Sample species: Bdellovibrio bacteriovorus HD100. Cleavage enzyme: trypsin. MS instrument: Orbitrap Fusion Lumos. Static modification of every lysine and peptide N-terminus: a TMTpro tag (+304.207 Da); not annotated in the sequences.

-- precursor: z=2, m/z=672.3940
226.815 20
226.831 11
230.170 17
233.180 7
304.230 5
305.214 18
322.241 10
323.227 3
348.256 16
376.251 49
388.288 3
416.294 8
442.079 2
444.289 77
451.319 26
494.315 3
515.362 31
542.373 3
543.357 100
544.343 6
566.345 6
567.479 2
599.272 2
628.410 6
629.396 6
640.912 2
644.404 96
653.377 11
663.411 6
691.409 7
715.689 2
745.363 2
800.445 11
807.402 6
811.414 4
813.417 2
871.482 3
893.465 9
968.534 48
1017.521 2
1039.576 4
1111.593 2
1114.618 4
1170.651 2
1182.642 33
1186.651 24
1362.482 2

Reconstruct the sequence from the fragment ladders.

The precursor is at m/z 672.3940, its charge is 2+, and its neutral mass is 1342.773 Da.

Take water plus a proton (19.018) as the start and read the y series from the C-terminus:
y1 451.319: +432.301 = K(+304.21)
y2 566.345: +115.026 = D
y3 653.377: +87.032 = S
y4 800.445: +147.068 = F
y5 871.482: +71.037 = A
y6 968.534: +97.052 = P
Last y ion to MH+: 375.25 = A with the terminal +304.21

Series: b; read from: N-terminus; start: a proton (1.007):
b1 376.251: +375.244 = A with the terminal +304.21
b3 544.343: +168.092 = possibly A + P
b4 691.409: +147.066 = F
b6 893.465: +202.056 = possibly D + S
MH+ minus water minus the last b ion: 432.31 = K(+304.21)

We match the spectrum to APAFSDK, calculated mass 1342.774 Da.

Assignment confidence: 99%
Peaks accounted for: 305.214 tag ion; 348.256 a1; 376.251 b1; 451.319 y1; 544.343 b3; 566.345 y2; 653.377 y3; 663.411 a4; 691.409 b4; 800.445 y4; 871.482 y5; 893.465 b6; 968.534 y6